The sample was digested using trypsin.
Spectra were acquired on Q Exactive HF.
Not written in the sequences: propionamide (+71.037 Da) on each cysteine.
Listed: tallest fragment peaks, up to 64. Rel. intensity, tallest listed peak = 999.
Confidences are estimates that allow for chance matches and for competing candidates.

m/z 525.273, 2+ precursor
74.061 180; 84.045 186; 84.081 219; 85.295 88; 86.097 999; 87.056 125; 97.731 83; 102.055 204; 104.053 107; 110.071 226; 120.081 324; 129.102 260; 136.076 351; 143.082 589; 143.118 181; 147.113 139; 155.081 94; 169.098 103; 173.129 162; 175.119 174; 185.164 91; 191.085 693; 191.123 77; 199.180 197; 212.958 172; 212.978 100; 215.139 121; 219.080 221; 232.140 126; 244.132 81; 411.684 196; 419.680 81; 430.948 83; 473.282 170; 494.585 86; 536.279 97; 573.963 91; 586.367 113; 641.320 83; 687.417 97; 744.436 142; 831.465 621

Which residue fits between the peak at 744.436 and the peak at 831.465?
Subtraction gives 87.029, which matches the residue mass of serine (S) (87.032).

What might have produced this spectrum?
* SMSGTIQLGR: high, 99%

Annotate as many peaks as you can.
[(175.119, "y1"), (232.140, "y2"), (473.282, "y4"), (586.367, "y5"), (687.417, "y6"), (744.436, "y7"), (831.465, "y8"), (219.080, "b2"), (191.085, "a2"), (215.139, "int TI"), (74.061, "imm(T)"), (84.045, "imm(Q-NH3)"), (86.097, "imm(L/I)"), (104.053, "imm(M)")]

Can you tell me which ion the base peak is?
The peak at m/z 86.097 belongs to imm(L/I), i.e. the immonium ion of leucine or isoleucine.